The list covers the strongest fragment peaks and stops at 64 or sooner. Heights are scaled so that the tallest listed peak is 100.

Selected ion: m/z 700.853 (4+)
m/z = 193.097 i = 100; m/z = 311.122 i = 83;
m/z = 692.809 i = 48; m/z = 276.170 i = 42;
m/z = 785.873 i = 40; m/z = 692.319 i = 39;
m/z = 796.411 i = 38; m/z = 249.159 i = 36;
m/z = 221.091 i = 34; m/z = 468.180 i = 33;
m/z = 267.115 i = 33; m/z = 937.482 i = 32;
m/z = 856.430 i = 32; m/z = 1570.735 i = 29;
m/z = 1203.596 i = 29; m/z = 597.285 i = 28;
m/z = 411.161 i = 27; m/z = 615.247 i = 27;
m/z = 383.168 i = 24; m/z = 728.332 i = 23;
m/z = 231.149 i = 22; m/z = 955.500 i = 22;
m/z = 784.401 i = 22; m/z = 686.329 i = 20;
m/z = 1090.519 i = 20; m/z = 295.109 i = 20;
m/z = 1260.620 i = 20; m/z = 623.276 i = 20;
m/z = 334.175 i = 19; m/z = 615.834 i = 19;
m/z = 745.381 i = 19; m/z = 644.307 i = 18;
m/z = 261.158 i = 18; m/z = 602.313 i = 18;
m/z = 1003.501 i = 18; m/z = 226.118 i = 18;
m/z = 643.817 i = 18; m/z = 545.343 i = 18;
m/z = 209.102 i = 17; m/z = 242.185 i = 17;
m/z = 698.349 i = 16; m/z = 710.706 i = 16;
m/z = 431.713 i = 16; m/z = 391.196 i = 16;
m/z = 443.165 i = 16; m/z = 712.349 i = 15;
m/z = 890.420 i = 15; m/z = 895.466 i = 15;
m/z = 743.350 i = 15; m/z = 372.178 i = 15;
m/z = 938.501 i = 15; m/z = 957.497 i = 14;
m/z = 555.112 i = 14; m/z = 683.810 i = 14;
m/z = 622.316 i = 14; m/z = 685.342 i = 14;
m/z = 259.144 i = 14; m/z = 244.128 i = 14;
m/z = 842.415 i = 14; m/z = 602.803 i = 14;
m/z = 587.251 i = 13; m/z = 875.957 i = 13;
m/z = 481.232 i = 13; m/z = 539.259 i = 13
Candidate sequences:
1) FKDSAHGFLKVPPRMDAKMYLGYE - high, 90%
PTMs: none
Theoretical neutral mass: 2799.3877 Da
Share of listed intensity explained: 30%
Backbone bonds with an ion: 9 of 23
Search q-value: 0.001
Protein match: Serotransferrin (TF, P02787)
Residues: 314-337
Residues whose order the peaks leave open: F1-K2, S4-H6, K10-V11, P12-Y20, L21-G22, Y23-E24
Peak annotations: 259.144 (b2-NH3), 276.170 (b2), 311.122 (y2), 334.175 (internal YLG), 372.178 (b7^2), 391.196 (b3), 411.161 (internal DSAH), 481.232 (y4), 597.285 (internal PPRMD), 615.834 (b11^2), 686.329 (b6), 728.332 (y12-H2O^2), 743.350 (b7), 785.873 (y13^2), 842.415 (y22^3), 890.420 (b8), 1003.501 (b9), 1570.735 (y13)

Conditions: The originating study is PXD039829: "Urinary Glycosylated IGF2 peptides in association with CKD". Sample from Homo sapiens. Urine diluted with urea/NH4OH/SDS, 20 kDa ultrafiltration, PD-10 desalting, lyophilised, reconstituted in water; CE-MS/MS on Orbitrap Velos, positive mode, HCD top 20. Conditions of this sample: material: urine; method: CE-MS/MS, Orbitrap Velos, positive mode, HCD. No protease step here; the peptides were measured undigested.